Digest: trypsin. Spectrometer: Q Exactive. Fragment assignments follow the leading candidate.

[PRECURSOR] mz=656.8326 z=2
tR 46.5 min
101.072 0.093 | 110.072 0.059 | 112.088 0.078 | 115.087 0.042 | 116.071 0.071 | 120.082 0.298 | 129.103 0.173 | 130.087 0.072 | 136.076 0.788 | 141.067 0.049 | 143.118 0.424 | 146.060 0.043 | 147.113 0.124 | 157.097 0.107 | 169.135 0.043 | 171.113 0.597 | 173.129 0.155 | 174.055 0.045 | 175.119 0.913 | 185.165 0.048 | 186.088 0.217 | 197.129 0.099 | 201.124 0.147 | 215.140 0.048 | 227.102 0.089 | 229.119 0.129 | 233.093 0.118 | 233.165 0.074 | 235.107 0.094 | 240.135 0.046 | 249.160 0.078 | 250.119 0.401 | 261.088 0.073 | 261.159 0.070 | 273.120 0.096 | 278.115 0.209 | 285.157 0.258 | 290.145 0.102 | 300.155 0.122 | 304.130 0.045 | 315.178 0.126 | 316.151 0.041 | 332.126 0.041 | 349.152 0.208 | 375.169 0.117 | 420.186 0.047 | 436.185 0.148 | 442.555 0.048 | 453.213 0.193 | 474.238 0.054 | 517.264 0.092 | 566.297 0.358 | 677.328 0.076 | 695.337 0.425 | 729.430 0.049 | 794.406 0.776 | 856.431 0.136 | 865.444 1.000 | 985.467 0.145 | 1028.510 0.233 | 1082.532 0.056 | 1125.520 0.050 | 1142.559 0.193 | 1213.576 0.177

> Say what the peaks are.
175.12 is y1 +R, 290.15 is y2 +D, 453.21 is y3 +Y, 566.30 is y4 +I, 695.34 is y5 +E, 794.41 is y6 +V, 865.44 is y7 +A, 1028.51 is y8 +Y, 1142.56 is y9 +N, 1213.58 is y10 +A, 171.11 is b2 +VA, 285.16 is b3 +N, 273.12 is y2-NH3, 436.19 is y3-NH3, 677.33 is y5-H2O, 1125.52 is y9-NH3, 143.12 is a2, 186.09 is int AN, 201.12 is int VE-CO, 229.12 is int VE, 235.11 is int YA, 250.12 is int NY-CO, 278.12 is int NY, 300.16 is int AVE, 349.15 is int ANY, 420.19 is int ANYA, 112.09 is immonium R-NH3, 136.08 is immonium Y

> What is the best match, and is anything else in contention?
#1 VANYAVEIYDR, probability 99%

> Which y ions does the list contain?
y1, y2, y3, y4, y5, y6, y7, y8, y9 and y10.

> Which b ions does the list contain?
b2 and b3.

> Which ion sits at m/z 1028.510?
What appears at m/z 1028.510 is y8, namely the last 8 residues (YAVEIYDR), charge 1+.

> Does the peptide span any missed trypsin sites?
None.